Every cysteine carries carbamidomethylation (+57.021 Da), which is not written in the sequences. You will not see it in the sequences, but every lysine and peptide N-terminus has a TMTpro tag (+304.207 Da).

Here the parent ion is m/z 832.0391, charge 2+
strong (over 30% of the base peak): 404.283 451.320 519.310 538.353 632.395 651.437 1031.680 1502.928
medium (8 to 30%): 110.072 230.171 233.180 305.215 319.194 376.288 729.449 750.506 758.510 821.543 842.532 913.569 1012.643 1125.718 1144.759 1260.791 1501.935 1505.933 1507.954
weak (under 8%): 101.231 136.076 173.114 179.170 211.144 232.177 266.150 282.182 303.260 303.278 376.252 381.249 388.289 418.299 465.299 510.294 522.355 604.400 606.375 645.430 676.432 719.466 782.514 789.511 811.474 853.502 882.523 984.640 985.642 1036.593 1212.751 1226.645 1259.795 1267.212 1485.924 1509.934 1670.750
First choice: VDLPLAVLSK (confidence 0.99)
Calculated monoisotopic mass: 1662.0577 Da
Precursor mass error: +3.6 ppm
Protein match: dCTP pyrophosphatase 1 (DCTPP1, Q9H773)
Location: 112-121
Species: Homo sapiens
Residues the ladder does not order: none
Fragment annotation:
519.310: b2
632.395: b3
1031.680: y7
451.320: y1
538.353: y2
651.437: y3
404.283: b1
913.569: b6
305.215: cleaved tag
1012.643: b7
821.543: y5
750.506: y4
842.532: b5
376.288: a1
1144.759: y8
1125.718: b8
1260.791: y9 M+1
729.449: b4
1259.795: y9
604.400: a3
381.249: PLAV internal
282.182: PLA internal
211.144: LP internal
1212.751: b9
985.642: a7 M+1
984.640: a7

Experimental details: Species of origin: Homo sapiens. The sample: material: cells; health: childhood B cell precursor acute lymphoblastic leukemia; extract: soluble protein after heat treatment; fraction: 57. Proteins were cut into peptides with trypsin. Which instrument and fragmentation? Q Exactive HF and HCD.